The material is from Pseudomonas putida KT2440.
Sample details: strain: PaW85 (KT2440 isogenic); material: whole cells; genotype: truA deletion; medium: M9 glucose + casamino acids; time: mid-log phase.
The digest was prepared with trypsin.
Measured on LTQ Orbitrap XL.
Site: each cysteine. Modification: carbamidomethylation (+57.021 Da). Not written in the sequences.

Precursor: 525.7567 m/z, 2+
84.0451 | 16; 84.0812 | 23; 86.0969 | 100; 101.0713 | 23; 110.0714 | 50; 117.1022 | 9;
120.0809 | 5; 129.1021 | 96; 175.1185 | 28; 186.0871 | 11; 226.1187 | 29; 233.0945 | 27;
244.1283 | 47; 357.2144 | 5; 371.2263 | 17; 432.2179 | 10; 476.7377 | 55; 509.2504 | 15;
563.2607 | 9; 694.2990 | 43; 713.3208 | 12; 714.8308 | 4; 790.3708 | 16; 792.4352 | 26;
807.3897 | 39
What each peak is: 175.1185: y1 | 432.2179: y4 | 563.2607: y5 | 694.2990: y6 | 807.3897: y7 | 244.1283: b2 | 357.2144: b3 | 226.1187: b2-H2O | 84.0451: immonium E-H2O | 84.0812: immonium K-NH3 | 86.0969: immonium L/I
Best hit: DKIMMGAER
P(correct): 0.99
Chemical formula: C42H75N13O14S2; Error: -0.9 ppm; Bonds covered: 5 of 8; Source protein: ATP-dependent zinc metalloprotease FtsH (ftsH, Q88DV1); Species: Pseudomonas putida; Precursor neutral mass: 1049.499 Da